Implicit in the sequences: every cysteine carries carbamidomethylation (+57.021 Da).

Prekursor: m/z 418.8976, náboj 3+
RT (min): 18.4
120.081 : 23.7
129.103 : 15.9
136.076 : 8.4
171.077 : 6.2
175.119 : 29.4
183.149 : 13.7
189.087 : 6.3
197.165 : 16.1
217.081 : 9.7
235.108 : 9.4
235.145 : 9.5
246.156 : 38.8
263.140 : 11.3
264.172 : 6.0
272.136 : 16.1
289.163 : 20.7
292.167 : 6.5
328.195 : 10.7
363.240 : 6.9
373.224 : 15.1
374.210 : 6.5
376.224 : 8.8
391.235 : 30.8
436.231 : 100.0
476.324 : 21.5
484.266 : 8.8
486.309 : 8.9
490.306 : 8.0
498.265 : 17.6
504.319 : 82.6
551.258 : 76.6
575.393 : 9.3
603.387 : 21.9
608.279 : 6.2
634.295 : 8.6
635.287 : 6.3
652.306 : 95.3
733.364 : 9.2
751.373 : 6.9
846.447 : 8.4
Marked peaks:
  175.119 y1 +R
  289.163 y2 +N
  436.231 y3 +F
  551.258 y4 +D
  652.306 y5 +T
  751.373 y6 +V
  292.167 b2 +KY
  391.235 b3 +V
  504.319 b4 +I
  603.387 b5 +V
  272.136 y2-17
  634.295 y5-18
  733.364 y6-18
  846.447 y7-18
  373.224 b3-18
  374.210 b3-17
  486.309 b4-18
  264.172 a2
  363.240 a3
  476.324 a4
  575.393 a5
  189.087 TD-28 internal
  217.081 TD internal
  235.145 YV-28 internal
  263.140 YV internal
  376.224 YVI internal
  120.081 immonium F
  136.076 immonium Y
ID: KYVIVTDFNR
Estimated confidence: 0.99
PTMs: none; Molecular formula: C58H91N15O16; Theoretical neutral mass: 1253.6768 Da; Cleavages seen: 8 of 9; Taxon: Vibrio cholerae; Precursor neutral mass: 1253.671 Da

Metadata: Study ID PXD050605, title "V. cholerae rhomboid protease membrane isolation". Source species: Vibrio cholerae O1 biovar El Tor str. N16961. Sample conditions: strain: N16961; material: membrane fraction; fraction: gel band 10. Peptides were generated by digestion with trypsin. Spectra from Orbitrap Fusion Lumos.